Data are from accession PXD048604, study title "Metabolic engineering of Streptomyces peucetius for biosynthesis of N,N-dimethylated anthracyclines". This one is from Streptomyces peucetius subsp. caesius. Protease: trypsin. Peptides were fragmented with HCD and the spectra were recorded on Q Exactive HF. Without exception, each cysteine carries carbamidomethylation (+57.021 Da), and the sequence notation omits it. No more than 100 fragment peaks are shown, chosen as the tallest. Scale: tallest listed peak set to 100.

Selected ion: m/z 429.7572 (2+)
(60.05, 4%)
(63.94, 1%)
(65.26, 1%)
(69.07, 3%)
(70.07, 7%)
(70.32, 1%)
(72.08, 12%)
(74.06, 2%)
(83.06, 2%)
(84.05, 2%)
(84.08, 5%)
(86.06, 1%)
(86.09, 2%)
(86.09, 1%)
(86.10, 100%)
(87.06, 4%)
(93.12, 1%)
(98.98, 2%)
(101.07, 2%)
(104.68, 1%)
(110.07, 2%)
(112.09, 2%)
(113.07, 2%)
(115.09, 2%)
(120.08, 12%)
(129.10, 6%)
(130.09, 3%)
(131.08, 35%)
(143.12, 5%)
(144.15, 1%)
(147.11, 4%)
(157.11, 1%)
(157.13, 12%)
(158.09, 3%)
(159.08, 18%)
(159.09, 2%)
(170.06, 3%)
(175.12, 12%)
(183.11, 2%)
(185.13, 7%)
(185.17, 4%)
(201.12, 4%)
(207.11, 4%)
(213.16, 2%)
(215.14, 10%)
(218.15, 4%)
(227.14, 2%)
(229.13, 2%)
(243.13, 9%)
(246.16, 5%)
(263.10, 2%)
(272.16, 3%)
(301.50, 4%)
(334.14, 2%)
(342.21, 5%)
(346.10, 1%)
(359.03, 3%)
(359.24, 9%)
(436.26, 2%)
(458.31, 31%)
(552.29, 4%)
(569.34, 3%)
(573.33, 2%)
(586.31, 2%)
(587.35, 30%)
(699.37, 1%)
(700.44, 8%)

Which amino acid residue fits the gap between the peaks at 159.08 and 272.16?
The residue mass of leucine or isoleucine (L/I) is 113.08, which matches the gap of 113.08.

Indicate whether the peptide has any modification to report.
No modification to report.

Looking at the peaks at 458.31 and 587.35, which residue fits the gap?
Observed 129.04, residue mass 129.04, matched to glutamate (E).

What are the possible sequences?
SAIEVLAR
How sure: 99%
Other possibilities: none found

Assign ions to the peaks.
175.12 (y1), 246.16 (y2), 359.24 (y3), 458.31 (y4), 587.35 (y5), 700.44 (y6), 159.08 (b2), 272.16 (b3), 157.11 (y1-H2O), 158.09 (y1-NH3), 229.13 (y2-NH3), 342.21 (y3-NH3), 569.34 (y5-H2O), 60.05 (a1), 131.08 (a2), 157.13 (int(AI-CO)), 185.13 (int(AI)), 185.17 (int(VL-CO)), 213.16 (int(VL)), 215.14 (int(IE-CO)), 243.13 (int(IE)), 72.08 (V immonium), 84.05 (E-H2O immonium), 86.10 (L/I immonium), 112.09 (R-NH3 immonium)

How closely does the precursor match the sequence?
The error is +3.2 ppm, given a calculated m/z of 429.7558.